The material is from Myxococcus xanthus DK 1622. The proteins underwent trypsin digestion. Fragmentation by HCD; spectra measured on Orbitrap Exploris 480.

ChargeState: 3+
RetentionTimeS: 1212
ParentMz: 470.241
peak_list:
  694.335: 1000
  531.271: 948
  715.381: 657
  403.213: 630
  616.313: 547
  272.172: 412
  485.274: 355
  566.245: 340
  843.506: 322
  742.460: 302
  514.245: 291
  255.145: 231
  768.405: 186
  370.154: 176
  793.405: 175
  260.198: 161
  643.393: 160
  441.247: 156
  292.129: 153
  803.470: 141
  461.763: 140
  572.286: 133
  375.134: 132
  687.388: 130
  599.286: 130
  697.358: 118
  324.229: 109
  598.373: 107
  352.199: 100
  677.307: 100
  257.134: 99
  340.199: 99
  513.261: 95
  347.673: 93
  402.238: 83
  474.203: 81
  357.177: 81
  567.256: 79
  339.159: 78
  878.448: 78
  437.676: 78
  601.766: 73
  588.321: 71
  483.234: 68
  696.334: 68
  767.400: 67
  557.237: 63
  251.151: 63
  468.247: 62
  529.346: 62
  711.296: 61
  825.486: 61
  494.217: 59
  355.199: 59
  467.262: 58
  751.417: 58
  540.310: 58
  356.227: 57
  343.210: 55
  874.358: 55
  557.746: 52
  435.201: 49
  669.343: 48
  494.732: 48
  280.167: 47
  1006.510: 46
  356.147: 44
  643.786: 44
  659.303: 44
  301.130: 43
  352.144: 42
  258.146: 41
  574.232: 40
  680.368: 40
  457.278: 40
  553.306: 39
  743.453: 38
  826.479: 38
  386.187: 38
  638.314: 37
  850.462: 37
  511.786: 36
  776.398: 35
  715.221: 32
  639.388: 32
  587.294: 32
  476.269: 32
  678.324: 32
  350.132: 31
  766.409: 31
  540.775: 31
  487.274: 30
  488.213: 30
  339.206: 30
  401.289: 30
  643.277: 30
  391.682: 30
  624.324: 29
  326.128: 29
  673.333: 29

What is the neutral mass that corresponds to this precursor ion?
1407.701 Da, where the mass equals 3 times (m/z − 1.00728).

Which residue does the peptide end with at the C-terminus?
Arginine (R)

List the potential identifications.
KLNEMVYQMPR (high)

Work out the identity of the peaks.
- 694.34: y5
- 531.27: y4
- 715.38: b6
- 403.21: y3
- 616.31: b5
- 272.17: y2
- 485.27: b4
- 514.25: y4-17
- 255.15: y2-17
- 793.41: y6
- 292.13: int YQ
- 375.13: int NEM
- 687.39: a6
- 599.29: b5-17
- 677.31: y5-17
- 513.26: y4-18
- 347.67: y5(2+)
- 474.20: int NEMV
- 357.18: int LNE
- 339.16: y5-17(2+)
- 878.45: b7
- 588.32: a5
- 468.25: b4-17
- 467.26: b4-18
- 356.23: b3
- 1006.51: b8
- 457.28: a4
- 386.19: y3-17
- 339.21: b3-17